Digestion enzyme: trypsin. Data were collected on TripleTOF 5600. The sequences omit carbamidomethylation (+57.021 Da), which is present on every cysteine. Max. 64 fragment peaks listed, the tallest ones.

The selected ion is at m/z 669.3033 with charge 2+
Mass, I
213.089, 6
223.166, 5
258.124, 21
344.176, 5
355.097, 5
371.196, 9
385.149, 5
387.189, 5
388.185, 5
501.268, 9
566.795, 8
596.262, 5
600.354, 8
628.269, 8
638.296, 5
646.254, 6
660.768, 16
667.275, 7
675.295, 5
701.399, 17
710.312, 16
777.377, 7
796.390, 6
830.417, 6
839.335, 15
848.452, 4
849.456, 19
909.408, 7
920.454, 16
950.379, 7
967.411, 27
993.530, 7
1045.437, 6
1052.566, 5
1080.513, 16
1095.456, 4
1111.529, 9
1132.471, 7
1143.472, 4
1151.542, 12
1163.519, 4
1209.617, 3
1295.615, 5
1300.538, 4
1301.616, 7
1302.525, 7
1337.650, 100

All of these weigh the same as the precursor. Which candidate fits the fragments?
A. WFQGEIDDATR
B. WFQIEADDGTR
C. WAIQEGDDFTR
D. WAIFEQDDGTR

Option: C; peptide: WAIQEGDDFTR. Matched fragment ions of the b and y series: 2 for A, 2 for B, 8 for C and 6 for D.

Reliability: almost certain
Fragment ions: y(8) (967.411), b(2) (258.124), y(6) (710.312), y(9) (1080.513), y(7) (839.335), y(10) (1151.542), b(3) (371.196), y(8)-NH3 (950.379), b(9)-NH3 (1045.437), b(10) (1163.519)